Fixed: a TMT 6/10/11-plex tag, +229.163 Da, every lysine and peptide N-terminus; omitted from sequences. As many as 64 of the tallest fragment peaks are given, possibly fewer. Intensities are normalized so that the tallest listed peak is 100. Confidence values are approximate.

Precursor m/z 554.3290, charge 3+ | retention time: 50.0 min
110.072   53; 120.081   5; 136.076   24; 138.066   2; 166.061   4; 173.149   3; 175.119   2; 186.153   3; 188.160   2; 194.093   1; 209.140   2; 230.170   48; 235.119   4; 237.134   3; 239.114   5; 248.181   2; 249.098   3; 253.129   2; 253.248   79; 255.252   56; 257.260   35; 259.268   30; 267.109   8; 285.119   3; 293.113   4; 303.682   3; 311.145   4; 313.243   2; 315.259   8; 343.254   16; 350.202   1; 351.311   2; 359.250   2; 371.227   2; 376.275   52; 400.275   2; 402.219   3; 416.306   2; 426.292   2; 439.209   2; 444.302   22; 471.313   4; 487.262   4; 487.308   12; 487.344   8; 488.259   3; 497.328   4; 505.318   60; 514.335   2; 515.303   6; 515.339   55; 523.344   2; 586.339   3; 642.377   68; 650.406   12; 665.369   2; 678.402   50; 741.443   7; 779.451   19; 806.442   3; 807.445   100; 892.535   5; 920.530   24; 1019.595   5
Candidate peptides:
1. LTAYELVHEK, probability 0.99
Monoisotopic mass: 1659.9602 Da; Precursor error: +3.0 ppm; Bonds covered: 9 of 9; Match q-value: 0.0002; Measured neutral mass: 1659.965 Da; Order not shown by the fragments: none
Peak labels:
376.275: y_1+
505.318: y_2+
642.377: y_3+
741.443: y_4+
371.227: y_4++
343.254: b_1+
444.302: b_2+
515.339: b_3+
678.402: b_4+
807.445: b_5+
920.530: b_6+
1019.595: b_7+
359.250: y_1-NH3+
487.308: y_2-H2O+
426.292: b_2-H2O+
497.328: b_3-H2O+
315.259: a_1+
416.306: a_2+
487.344: a_3+
650.406: a_4+
779.451: a_5+
892.535: a_6+
209.140: internal VH-CO
237.134: internal VH
239.114: internal HE-CO
249.098: internal HE-H2O
267.109: internal HE
293.113: internal YE
110.072: Imm-H
136.076: Imm-Y
230.170: whole tag

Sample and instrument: The sample originates from Lathyrus oleraceus subsp. oleraceus. Sample conditions: material: seed protein isolate. Protease for the digest: trypsin. Spectra were acquired on Q Exactive.